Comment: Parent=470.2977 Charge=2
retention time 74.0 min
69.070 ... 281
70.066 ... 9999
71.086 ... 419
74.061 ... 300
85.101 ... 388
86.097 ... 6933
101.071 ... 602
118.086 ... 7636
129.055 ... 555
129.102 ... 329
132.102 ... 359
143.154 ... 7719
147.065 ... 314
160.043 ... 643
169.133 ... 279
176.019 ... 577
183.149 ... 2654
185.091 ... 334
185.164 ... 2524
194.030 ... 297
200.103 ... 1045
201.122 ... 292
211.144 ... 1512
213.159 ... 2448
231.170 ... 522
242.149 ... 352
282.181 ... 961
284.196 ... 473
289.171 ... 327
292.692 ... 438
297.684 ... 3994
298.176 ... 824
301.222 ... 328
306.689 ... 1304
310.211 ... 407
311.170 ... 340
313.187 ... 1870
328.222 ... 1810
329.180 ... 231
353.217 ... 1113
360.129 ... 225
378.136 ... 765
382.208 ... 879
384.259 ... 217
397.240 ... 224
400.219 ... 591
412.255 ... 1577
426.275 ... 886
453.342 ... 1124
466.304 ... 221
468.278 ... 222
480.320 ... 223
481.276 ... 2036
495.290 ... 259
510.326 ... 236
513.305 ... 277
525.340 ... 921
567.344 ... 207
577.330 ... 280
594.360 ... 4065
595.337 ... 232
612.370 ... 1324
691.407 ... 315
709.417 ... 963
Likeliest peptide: VLAQLSPIV 99%
Modified residues: none
Calculated mass: 938.5801 Da
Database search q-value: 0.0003
From protein: Fucose-specific lectin (SMACR_08704, A0A8S8ZP26)
Residues: 89-97
Protein's organism: Sordaria macrospora
Observed mass: 938.581 Da
Matched peaks: 118.086 [y1], 231.170 [y2], 328.222 [y3], 213.159 [b2], 284.196 [b3], 412.255 [b4], 525.340 [b5], 612.370 [b6], 709.417 [b7], 310.211 [y3-H2O], 397.240 [y4-H2O], 510.326 [y5-H2O], 594.360 [b6-H2O], 691.407 [b7-H2O], 185.164 [a2], 384.259 [a4], 183.149 [int. PI-CO], 185.091 [int. SP], 200.103 [int. AQ], 201.122 [int. LS], 211.144 [int. PI], 242.149 [int. QL], 298.176 [int. LSP], 311.170 [int. QLS-H2O], 313.187 [int. LAQ], 329.180 [int. QLS], 400.219 [int. AQLS], 70.066 [imm(P)], 86.097 [imm(L/I)], 101.071 [imm(Q)]

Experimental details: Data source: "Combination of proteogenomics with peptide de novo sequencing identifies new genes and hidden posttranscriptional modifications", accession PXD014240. Sample origin: Sordaria macrospora. Recorded for this sample: strain: R19027 (wild type); genotype: wild type; genome: PRJNA391581; material: mycelium; time: 7 days; medium: BMM liquid medium; method: trypsin digestion, pH 8. Proteins were cut into peptides with trypsin.